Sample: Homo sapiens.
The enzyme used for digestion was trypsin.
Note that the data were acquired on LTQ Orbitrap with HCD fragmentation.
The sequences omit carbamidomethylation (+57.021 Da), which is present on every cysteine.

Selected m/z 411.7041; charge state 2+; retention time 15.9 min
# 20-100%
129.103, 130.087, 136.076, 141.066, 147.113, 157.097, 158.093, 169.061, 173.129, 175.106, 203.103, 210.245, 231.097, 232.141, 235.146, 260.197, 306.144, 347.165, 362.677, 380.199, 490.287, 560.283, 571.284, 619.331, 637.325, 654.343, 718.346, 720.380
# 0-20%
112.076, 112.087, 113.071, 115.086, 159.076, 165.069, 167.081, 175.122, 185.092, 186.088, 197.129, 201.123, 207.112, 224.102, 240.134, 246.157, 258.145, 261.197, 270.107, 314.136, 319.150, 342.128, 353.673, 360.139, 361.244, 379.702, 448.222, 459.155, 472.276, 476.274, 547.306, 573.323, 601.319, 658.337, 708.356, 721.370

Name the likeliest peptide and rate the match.
1) NAM[Oxidation]TELK (98%)

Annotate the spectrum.
ion	m/z
y1-NH3	130.09
y1	147.11
y1-H2O	129.10
y4	490.29
y2	260.20
a2	158.09
b2-NH3	169.06
y5	637.33
y4-H2O	472.28
b2	186.09
y6	708.36
y5-CH4SO	573.32

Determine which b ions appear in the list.
b2.